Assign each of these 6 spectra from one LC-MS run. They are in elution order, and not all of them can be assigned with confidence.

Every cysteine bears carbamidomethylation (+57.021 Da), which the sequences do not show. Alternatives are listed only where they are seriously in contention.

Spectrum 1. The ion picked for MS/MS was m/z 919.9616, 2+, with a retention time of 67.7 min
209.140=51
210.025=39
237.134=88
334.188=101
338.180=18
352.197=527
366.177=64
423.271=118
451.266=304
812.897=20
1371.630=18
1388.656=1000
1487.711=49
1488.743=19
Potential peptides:
* ITHVPTNTVVACQNER: 60%
* another sequence or form: 40%
Neutral mass: 1837.909 Da
Identified fragments:
  1388.656 y12
  1487.711 y13
  812.897 y14(2+)
  352.197 b3
  451.266 b4
  1371.630 y12-NH3
  334.188 b3-H2O
  423.271 a4
  209.140 int(HV-CO)
  237.134 int(HV)
  338.180 int(THV)

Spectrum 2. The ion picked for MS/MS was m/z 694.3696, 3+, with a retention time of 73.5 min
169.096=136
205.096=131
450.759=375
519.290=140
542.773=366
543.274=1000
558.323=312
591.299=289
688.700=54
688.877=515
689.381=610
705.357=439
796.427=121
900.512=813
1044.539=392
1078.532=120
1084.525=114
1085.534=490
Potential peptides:
* FGASKVDPLEHPAVKEASAK: 60%
* another sequence or form: 40%
Neutral mass: 2080.087 Da
Identified fragments:
  900.512 y9
  450.759 y9(2+)
  519.290 y10(2+)
  688.877 y13(2+)
  205.096 b2
  705.357 b7
  1044.539 b10
  591.299 b11(2+)
  688.700 prec-NH3(3+)
  169.096 int(PA)
  689.381 y13(2+) isotope

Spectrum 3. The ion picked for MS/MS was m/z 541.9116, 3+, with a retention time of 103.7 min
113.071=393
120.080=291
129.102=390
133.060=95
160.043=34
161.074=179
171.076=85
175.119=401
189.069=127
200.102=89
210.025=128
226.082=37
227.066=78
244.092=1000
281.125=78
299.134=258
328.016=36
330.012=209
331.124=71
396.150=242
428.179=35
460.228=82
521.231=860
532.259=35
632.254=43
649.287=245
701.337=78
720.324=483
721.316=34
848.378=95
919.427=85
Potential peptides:
* GMGSLGAMAQAQGSSDR: 90%
Mods: none; Monoisotopic mass: 1622.7141 Da; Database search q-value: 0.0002; From protein: Inosine-5'-monophosphate dehydrogenase (guaB, Q88P22); Neutral mass: 1622.713 Da
Identified fragments:
  175.119 y1
  521.231 y5
  649.287 y6
  720.324 y7
  848.378 y8
  919.427 y9
  189.069 b2
  632.254 y6-NH3
  161.074 a2

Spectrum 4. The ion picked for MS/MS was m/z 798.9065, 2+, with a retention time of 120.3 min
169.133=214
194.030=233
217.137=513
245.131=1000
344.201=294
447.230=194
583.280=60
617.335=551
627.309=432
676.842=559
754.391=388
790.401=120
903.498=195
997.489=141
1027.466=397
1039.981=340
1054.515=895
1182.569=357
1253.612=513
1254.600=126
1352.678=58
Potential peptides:
* LMVAQGGWHGLGNTR: 99%
Mods: none; Monoisotopic mass: 1595.7991 Da; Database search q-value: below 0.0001; From protein: GTPase Obg (obg, Q88Q08); Neutral mass: 1595.798 Da
Identified fragments:
  447.230 y4
  617.335 y6
  754.391 y7
  997.489 y9
  1054.515 y10
  1182.569 y11
  1253.612 y12
  627.309 y12(2+)
  1352.678 y13
  676.842 y13(2+)
  245.131 b2
  344.201 b3
  217.137 a2

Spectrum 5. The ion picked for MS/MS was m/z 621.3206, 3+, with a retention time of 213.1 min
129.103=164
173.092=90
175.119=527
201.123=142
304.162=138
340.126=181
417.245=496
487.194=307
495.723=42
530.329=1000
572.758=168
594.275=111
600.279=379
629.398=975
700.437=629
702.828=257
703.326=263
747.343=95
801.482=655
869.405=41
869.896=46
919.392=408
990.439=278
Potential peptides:
* DSHFIFGDAATAVLLER: 45%
* DSHFIFGDAATAVLIER: 45%
* DSHFIFGDAATAVIIER: 5%
Neutral mass: 1860.940 Da
Identified fragments (best match):
  175.119 y1
  304.162 y2
  417.245 y3
  530.329 y4
  629.398 y5
  700.437 y6
  801.482 y7
  340.126 b3
  487.194 b4
  600.279 b5
  747.343 b6
  919.392 b8
  990.439 b9
  495.723 b9(2+)
  572.758 b11-H2O(2+)
  173.092 int(AT)

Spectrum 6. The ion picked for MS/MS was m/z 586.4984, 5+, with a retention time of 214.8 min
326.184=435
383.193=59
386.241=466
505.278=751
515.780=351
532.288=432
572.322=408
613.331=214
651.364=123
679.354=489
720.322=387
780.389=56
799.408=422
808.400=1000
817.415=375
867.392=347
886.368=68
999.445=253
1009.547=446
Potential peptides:
* LRDFFEIDSEFHGVGGLPIWHESIK: 90%
Mods: none; Monoisotopic mass: 2927.4606 Da; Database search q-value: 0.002; From protein: Uncharacterized protein (PP_1788, Q88LY8); Neutral mass: 2927.456 Da
Identified fragments:
  613.331 y5
  799.408 y6
  1009.547 y8
  505.278 y8(2+)
  532.288 b4
  679.354 b5
  808.400 b6
  651.364 a5

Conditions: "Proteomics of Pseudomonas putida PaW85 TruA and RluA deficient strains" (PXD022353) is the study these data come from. Biological source: Pseudomonas putida KT2440. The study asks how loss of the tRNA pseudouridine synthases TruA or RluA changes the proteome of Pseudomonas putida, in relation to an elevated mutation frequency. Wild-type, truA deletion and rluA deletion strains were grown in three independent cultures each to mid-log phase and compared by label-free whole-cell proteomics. Sample conditions: strain: PaW85 (KT2440 isogenic); material: whole cells; genotype: wild type; medium: M9 glucose + casamino acids; time: mid-log phase. enzyme=trypsin. The spectra were recorded on LTQ Orbitrap XL.